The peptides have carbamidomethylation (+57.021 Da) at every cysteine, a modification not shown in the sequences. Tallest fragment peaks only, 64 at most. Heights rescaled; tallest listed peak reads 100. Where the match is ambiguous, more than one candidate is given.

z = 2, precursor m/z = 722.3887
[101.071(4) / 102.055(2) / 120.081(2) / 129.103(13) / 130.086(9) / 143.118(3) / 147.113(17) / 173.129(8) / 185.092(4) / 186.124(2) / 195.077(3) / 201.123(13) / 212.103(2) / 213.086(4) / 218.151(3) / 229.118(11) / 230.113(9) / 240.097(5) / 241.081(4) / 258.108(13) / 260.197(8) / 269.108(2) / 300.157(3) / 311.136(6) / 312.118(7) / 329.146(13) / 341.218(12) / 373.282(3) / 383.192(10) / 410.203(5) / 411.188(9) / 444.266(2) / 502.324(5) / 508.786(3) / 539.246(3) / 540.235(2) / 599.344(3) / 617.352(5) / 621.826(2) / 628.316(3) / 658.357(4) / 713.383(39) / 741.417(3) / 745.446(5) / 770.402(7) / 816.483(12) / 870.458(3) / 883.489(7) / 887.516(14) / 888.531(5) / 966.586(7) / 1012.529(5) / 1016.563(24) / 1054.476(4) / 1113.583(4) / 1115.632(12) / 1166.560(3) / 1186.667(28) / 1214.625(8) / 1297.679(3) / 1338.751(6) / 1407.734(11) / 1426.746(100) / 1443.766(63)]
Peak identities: y1 at 147.113 | y2 at 260.197 | y3 at 373.282 | y4 at 502.324 | y5 at 617.352 | y6 at 745.446 | y7 at 816.483 | y8 at 887.516 | y8++ at 444.266 | y9 at 1016.563 | y9++ at 508.786 | y10 at 1115.632 | y11 at 1186.667 | y12++ at 658.357 | b2 at 258.108 | b3 at 329.146 | y1-H2O at 129.103 | y1-NH3 at 130.086 | y5-H2O at 599.344 | b2-H2O at 240.097 | b2-NH3 at 241.081 | b3-H2O at 311.136 | b3-NH3 at 312.118 | b4-H2O at 410.203 | b4-NH3 at 411.188 | b5-H2O at 539.246 | b5-NH3 at 540.235 | b10-NH3 at 1054.476 | b11-H2O at 1166.560 | a1 at 101.071 | a2 at 230.113 | parent-H2O++ at 713.383 | parent at 1443.766 | VE-CO internal at 201.123 | VE internal at 229.118 | EAV internal at 300.157 | immonium E at 102.055
Candidate sequences:
1. QEAVEAAKDELLK: high
Mods: none
Calculated monoisotopic mass: 1442.7617 Da
Share of listed intensity explained: 63%
Bond coverage: 12 of 12
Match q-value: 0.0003

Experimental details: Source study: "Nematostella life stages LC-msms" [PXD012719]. The sample was obtained from Nematostella vectensis. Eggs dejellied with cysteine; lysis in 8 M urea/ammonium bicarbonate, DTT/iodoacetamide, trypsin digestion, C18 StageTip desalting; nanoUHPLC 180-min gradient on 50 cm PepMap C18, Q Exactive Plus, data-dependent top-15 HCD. Enzyme used for proteolysis: trypsin. The peak lists were processed by MaxQuant, which moves fragments of known charge to their 1+ m/z.